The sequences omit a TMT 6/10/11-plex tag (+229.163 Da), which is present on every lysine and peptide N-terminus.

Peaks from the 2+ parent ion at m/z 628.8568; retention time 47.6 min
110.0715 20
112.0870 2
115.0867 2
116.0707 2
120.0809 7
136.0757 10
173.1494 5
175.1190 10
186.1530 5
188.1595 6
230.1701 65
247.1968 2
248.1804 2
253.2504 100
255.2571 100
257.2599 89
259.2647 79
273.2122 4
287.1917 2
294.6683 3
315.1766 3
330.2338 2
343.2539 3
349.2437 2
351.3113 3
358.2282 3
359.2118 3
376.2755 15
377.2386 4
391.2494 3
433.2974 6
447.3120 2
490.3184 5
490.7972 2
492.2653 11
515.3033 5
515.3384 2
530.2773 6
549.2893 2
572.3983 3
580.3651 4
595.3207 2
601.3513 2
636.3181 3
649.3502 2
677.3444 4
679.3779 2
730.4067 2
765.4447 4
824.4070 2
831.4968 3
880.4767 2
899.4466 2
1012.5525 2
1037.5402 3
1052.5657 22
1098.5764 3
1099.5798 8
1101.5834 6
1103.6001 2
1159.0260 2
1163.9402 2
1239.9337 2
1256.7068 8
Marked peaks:
| m/z | ion |
|---|---|
| 376.28 | y_1 +K |
| 433.30 | y_2 +G |
| 580.37 | y_3 +F |
| 765.44 | y_5 +GQ |
| 880.48 | y_6 +D |
| 377.24 | b_1 +F |
| 492.27 | b_2 +D |
| 549.29 | b_3 +G |
| 677.34 | b_4 +Q |
| 824.41 | b_5 +F |
| 349.24 | a_1 |
| 649.35 | a_4 |
| 1256.71 | precursor |
| 120.08 | imm. F |
| 230.17 | cleaved tag |
Hits: {"FDGQFGK": "90%"}
Modified residues: only the fixed ones | Theoretical neutral mass: 1255.6967 Da | Matched intensity: 20% | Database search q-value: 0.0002 | Source protein: Protein disulfide-isomerase (KIW84_057702, A0A9D4X3V5) | Taxon: Pisum sativum | Observed mass: 1255.699 Da | Residues whose order the peaks leave open: none

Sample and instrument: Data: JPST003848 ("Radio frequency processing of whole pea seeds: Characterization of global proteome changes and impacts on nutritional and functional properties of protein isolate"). The sample is from Lathyrus oleraceus subsp. oleraceus. Protease for the digest: trypsin. Instrument: Q Exactive.